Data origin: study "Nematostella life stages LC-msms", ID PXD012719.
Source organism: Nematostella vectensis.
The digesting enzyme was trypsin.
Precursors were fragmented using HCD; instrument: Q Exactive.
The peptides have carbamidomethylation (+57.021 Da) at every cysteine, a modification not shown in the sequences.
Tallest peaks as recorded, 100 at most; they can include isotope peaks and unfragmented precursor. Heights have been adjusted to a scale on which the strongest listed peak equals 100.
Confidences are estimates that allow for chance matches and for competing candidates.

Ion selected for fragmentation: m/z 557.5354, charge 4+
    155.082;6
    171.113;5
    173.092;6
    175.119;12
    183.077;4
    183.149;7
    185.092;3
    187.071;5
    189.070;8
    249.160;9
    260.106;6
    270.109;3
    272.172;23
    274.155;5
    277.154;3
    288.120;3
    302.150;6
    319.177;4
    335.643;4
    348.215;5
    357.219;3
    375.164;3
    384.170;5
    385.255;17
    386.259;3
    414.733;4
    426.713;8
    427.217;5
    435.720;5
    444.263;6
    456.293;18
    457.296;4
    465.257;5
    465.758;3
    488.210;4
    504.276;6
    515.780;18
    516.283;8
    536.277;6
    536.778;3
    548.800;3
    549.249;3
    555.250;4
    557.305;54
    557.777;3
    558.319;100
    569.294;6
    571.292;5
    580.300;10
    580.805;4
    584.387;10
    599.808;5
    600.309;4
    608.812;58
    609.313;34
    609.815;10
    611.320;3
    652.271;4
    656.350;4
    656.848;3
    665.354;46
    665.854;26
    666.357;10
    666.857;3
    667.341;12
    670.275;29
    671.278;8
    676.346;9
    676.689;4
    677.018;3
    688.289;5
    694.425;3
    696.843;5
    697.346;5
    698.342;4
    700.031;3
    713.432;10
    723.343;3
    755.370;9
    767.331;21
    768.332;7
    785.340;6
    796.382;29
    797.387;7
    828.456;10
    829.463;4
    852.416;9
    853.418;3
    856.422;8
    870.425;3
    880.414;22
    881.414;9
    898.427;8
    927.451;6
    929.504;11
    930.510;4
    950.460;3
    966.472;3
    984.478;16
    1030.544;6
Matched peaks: 171.11 int LG, 173.09 a2, 175.12 y1, 183.08 b2-H2O, 187.07 int GE, 270.11 b3-H2O, 288.12 b3, 335.64 b6-H2O^2+, 348.22 y6-H2O^2+, 357.22 y6^2+, 384.17 b7-H2O^2+, 385.26 y3, 386.26 y3 M+1, 414.73 y7^2+, 456.29 y4, 457.30 y4 M+1, 465.26 y8^2+, 465.76 y8^2+ M+1, 488.21 int SERD, 515.78 y9^2+, 516.28 y9^2+ M+1, 555.25 b5-H2O, 571.29 y10-H2O^2+, 580.30 y10^2+, 580.81 y10^2+ M+1, 584.39 y5, 599.81 y11-H2O^2+, 600.31 y11-H2O^2+ M+1, 608.81 y11^2+, 609.31 y11^2+ M+1, 609.82 y11^2+ M+2, 656.35 y12-H2O^2+, 656.85 y12-H2O^2+ M+1, 665.35 y12^2+, 665.85 y12^2+ M+1, 666.36 y12^2+ M+2, 666.86 y12^2+ M+3, 670.28 b6-H2O, 671.28 b6-H2O M+1, 676.35 y18^3+, 688.29 b6, 700.03 y19^3+, 713.43 y6, 767.33 b7-H2O, 768.33 b7-H2O M+1, 785.34 b7, 828.46 y7, 829.46 y7 M+1, 870.43 a8, 880.41 b8-H2O, 881.41 b8-H2O M+1, 898.43 b8, 929.50 y8, 930.51 y8 M+1, 1030.54 y9
Proposed sequence: EASERDPILGETTDEKAPLR, very high
Chemical formula: C93H155N27O36 | Calculated monoisotopic mass: 2226.1128 Da | Precursor error: -0.1 ppm | Explained intensity: 56% | Bonds covered: 16 of 19 | Protein match: Sodium/calcium exchanger membrane region domain-containing protein (NEMVEDRAFT_v1g214543, A7SMH8) | Species: Nematostella vectensis